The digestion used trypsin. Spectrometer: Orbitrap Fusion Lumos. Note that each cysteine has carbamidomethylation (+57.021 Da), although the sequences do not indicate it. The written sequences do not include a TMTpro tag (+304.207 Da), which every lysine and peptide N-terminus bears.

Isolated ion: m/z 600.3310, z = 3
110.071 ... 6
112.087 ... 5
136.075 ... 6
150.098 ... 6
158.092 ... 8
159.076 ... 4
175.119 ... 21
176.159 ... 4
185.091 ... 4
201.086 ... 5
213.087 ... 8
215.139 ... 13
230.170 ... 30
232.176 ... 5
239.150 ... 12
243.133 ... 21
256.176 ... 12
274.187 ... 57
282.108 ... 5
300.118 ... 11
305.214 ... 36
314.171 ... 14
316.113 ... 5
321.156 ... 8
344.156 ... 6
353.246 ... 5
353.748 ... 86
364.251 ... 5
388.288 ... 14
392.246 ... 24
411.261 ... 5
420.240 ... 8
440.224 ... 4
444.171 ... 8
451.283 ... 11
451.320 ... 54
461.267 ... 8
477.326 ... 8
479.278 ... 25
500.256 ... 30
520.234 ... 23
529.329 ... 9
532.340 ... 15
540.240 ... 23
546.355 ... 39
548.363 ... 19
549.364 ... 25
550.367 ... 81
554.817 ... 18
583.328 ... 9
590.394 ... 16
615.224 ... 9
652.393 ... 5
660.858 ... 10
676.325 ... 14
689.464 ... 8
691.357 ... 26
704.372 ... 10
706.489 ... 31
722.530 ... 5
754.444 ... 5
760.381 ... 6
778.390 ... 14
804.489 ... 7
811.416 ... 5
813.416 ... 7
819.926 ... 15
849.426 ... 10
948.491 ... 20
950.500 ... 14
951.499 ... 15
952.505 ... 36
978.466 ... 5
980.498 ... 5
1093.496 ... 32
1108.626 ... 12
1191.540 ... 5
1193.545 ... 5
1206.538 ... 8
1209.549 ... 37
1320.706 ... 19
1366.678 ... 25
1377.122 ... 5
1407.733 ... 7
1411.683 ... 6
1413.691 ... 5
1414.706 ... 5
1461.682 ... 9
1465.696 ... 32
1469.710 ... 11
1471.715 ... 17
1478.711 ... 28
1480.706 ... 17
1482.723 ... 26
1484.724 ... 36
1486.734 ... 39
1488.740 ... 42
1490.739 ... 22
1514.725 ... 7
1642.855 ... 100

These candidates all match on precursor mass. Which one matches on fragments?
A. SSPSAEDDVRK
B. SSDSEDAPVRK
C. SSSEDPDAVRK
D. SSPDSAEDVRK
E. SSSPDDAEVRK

D
Totals of matched b and y ions: 12 for A, 10 for B, 10 for C, 17 for D and 11 for E.

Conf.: 99%
Fragment matches:
112.087 imm. R-NH3
282.108 int SPD-H2O
300.118 int SPD
305.214 intact tag
316.113 int AED
353.748 y3++
364.251 a1+
392.246 b1+
411.261 y4++
451.283 a2+
451.320 y1+
461.267 b2-H2O+
479.278 b2+
554.817 y7++
590.394 y2-NH3+
615.224 int PDSAED
660.858 y9++
689.464 y3-NH3+
691.357 b4+
704.372 y10++
706.489 y3+
760.381 b5-H2O+
778.390 b5+
804.489 y4-NH3+
849.426 b6+
978.466 b7+
1093.496 b8+
1108.626 y7+
1320.706 y9+
1407.733 y10+